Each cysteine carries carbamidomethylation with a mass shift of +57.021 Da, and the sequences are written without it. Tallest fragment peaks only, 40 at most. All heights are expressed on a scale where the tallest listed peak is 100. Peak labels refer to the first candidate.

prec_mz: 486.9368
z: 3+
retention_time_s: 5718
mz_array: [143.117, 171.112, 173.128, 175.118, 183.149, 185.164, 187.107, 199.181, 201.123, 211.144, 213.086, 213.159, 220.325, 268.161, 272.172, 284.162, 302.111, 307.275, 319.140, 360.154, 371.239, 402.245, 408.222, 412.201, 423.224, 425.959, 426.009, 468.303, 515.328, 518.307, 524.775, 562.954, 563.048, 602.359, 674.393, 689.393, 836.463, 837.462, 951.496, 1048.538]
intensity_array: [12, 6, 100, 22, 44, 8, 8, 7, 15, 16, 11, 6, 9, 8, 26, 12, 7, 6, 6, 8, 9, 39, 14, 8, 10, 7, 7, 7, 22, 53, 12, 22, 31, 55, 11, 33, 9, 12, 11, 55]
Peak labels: y(1) (175.118), y(3) (402.245), y(4) (515.328), y(5) (602.359), y(6) (689.393), y(7) (836.463), y(8) (951.496), y(9) (1048.538), y(9) 2+ (524.775), b(2) (201.123), a(2) (173.128), internal LP-CO (183.149), internal LP (211.144), internal PN(deam) (213.086), internal PN(deam)F (360.154), internal PLPN(deam) (423.224)
First choice: SLPLPN(deam)FSSLNLR
Probability: 99%
PTMs: deamidation on N6 | Calculated monoisotopic mass: 1457.7878 Da | Precursor mass error: +0.5 ppm | Matched intensity: 60% | Backbone bonds with an ion: 9 of 12 | Species: Homo sapiens | Measured neutral mass: 1457.789 Da | Residues the ladder does not order: S1-L2, P3-L4, N11-L12

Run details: In terms of species, the sample is from Homo sapiens. Sample conditions: strain: NB4; material: cells; medium: RPMI-1640; method: label-free nanoLC-MS/MS, Q Exactive, Top10 HCD. Fragmentation | HCD.